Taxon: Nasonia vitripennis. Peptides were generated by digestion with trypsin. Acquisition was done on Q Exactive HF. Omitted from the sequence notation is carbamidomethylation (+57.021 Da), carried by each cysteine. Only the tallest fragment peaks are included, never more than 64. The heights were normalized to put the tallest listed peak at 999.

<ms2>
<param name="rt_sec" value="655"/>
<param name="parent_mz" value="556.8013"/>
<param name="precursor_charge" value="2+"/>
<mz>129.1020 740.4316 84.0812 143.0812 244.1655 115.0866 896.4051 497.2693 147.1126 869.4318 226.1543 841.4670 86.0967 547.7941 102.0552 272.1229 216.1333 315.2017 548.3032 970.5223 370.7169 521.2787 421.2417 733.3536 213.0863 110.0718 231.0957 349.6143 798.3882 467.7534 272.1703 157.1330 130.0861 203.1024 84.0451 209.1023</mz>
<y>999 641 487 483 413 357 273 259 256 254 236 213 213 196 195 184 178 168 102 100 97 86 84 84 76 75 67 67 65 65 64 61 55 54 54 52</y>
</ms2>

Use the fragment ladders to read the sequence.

From precursor m/z 556.8013 and charge 2+, the neutral mass comes to 1111.588 Da.

The y ladder begins at 19.018 (water plus a proton) and is read from the C-terminus:
y1 147.1126: +128.0948 = K
y2 244.1655: +97.0529 = P
y3 315.2017: +71.0362 = A
y 740.4316: +425.2299 = a gap, not read here
y 841.4670: +101.0354 = T
y 970.5223: +129.0553 = E
What is left from the last y ion to MH+: 142.07 = tentatively A + A

The b-ion series, read from the N-terminus, with a start of 1.007 (one proton):
b2 143.0812: +142.0739 = tentatively A + A
b3 272.1229: +129.0417 = E
b 798.3882: +526.2653 = a gap, not read here
b 869.4318: +71.0436 = A
Remaining mass between the last b ion and MH+ - H2O: 225.15 = a gap that may be K + P (this step gives no order)

These steps get as far as [142.0739 Da]ET[425.2299 Da]APK, leaving the gaps open.

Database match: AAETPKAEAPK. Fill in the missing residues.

- AA: calculated 142.074, observed 142.0739
- PKAE: calculated 425.227, observed 425.2299
Total: 1111.587 Da calculated, 1111.588 Da from the precursor.

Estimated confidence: firm, 99%
Marked peaks:
* 147.11 = y1
* 244.17 = y2
* 315.20 = y3
* 740.43 = y7
* 370.72 = y7²⁺
* 841.47 = y8
* 421.24 = y8²⁺
* 970.52 = y9
* 521.28 = y10²⁺
* 143.08 = b2
* 272.12 = b3
* 798.39 = b8
* 869.43 = b9
* 129.10 = y1-H2O
* 130.09 = y1-NH3
* 226.15 = y2-H2O
* 497.27 = y5-H2O
* 115.09 = a2
* 547.79 = precursor-H2O²⁺
* 203.10 = int. ET-CO
* 213.09 = int. ET-H2O
* 231.10 = int. ET
* 84.05 = immonium E-H2O
* 84.08 = immonium K-NH3
* 102.06 = immonium E